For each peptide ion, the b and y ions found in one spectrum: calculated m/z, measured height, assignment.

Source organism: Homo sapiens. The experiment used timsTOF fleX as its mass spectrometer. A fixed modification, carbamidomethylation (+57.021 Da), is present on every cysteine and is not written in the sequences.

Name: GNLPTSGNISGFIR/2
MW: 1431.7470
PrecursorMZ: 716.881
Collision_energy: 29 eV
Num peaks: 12
285.156 87 b(3)
382.208 36 b(4)
492.293 38 y(4)
579.325 56 y(5)
692.409 41 y(6)
806.452 32 y(7)
854.437 61 b(9)
863.473 76 y(8)
950.505 100 y(9)
1051.553 100 y(10)
1148.606 61 y(11)
1261.690 11 y(12)

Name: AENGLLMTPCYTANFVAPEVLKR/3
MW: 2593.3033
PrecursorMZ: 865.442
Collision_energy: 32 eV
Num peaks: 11
485.235 57 b(5)
598.320 50 b(6)
812.499 41 y(7)
830.408 62 b(8)
882.959 82 y(15)^2+
911.567 34 y(8)
933.483 71 y(16)^2+
999.003 56 y(17)^2+
1055.545 43 y(18)^2+
1112.087 92 y(19)^2+
1140.598 100 y(20)^2+

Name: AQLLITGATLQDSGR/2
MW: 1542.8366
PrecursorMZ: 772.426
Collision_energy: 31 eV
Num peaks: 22
200.103 27 b(2)
313.187 38 b(3)
319.172 34 y(3)
426.271 55 b(4)
434.199 53 y(4)
539.355 88 b(5)
562.258 45 y(5)
640.403 35 b(6)
675.342 51 y(6)
697.424 25 b(7)
768.461 14 b(8)
776.390 31 y(7)
847.427 31 y(8)
869.509 27 b(9)
904.448 67 y(9)
982.593 45 b(10)
1005.496 100 y(10)
1110.652 21 b(11)
1118.580 35 y(11)
1225.679 21 b(12)
1231.664 11 y(12)
1344.748 10 y(13)

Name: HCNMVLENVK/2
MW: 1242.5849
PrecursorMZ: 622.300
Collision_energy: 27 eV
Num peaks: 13
298.097 53 b(2)
360.224 17 y(3)
489.267 69 y(4)
543.180 59 b(4)
602.351 47 y(5)
642.249 100 b(5)
755.333 22 b(6)
832.460 79 y(7)
884.375 46 b(7)
946.503 54 y(8)
998.418 23 b(8)
1097.487 79 b(9)
1106.533 42 y(9)

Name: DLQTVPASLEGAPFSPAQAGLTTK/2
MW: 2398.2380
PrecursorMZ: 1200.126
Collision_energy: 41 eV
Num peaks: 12
349.208 94 y(3)
357.177 77 b(3)
458.225 78 b(4)
557.293 54 b(5)
725.383 85 b(7)
886.499 39 y(9)
1182.600 100 b(12)
1217.652 16 y(12)
1288.690 17 y(13)
1345.711 83 y(14)
1426.721 33 b(14)
1474.754 13 y(15)

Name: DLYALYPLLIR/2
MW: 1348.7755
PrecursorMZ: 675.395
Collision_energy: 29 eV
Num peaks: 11
229.118 33 b(2)
392.182 37 b(3)
463.219 79 b(4)
514.371 13 y(4)
576.303 38 b(5)
611.424 59 y(5)
739.366 50 b(6)
774.487 100 y(6)
887.571 33 y(7)
958.608 31 y(8)
1121.672 10 y(9)

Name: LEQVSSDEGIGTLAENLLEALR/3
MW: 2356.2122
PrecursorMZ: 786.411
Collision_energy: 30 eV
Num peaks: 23
359.240 44 y(3)
371.193 100 b(3)
414.751 66 y(7)^2+
470.261 27 b(4)
479.272 65 y(8)^2+
488.283 53 y(4)
514.790 69 y(9)^2+
557.293 37 b(5)
571.332 55 y(10)^2+
601.367 54 y(5)
650.367 66 y(12)^2+
714.451 67 y(6)
759.352 51 b(7)
828.494 61 y(7)
888.395 22 b(8)
944.487 58 y(18)^2+
945.416 15 b(9)
957.536 62 y(8)
994.021 47 y(19)^2+
1028.573 40 y(9)
1058.500 7 b(10)
1115.521 31 b(11)
1242.705 9 y(11)

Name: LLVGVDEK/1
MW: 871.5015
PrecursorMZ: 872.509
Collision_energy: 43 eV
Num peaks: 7
383.265 63 b(4)
391.182 100 y(3)
490.251 63 y(4)
547.272 77 y(5)
597.361 80 b(6)
646.341 87 y(6)
726.403 33 b(7)

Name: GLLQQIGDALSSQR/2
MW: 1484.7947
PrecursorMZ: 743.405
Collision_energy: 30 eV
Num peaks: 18
390.210 39 y(3)
412.255 40 b(4)
477.242 52 y(4)
540.314 55 b(5)
590.326 43 y(5)
653.398 60 b(6)
661.363 27 y(6)
710.420 30 b(7)
776.390 57 y(7)
825.446 30 b(8)
833.411 100 y(8)
896.484 21 b(9)
946.495 31 y(9)
1009.568 13 b(10)
1074.554 30 y(10)
1096.600 32 b(11)
1202.612 22 y(11)
1311.690 10 b(13)

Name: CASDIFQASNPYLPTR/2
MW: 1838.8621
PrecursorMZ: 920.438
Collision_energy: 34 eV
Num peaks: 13
373.219 93 y(3)
434.134 75 b(4)
486.303 59 y(4)
547.218 67 b(5)
694.286 64 b(6)
746.420 100 y(6)
822.345 75 b(7)
860.462 75 y(7)
893.382 83 b(8)
947.495 83 y(8)
1018.532 33 y(9)
1094.457 70 b(10)
1293.659 52 y(11)

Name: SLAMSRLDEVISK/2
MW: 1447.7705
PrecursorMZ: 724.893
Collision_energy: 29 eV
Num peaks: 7
234.145 72 y(2)
347.229 91 y(3)
490.233 100 b(5)
1102.556 97 b(10)
1177.625 51 y(10)
1215.640 85 b(11)
1302.672 59 b(12)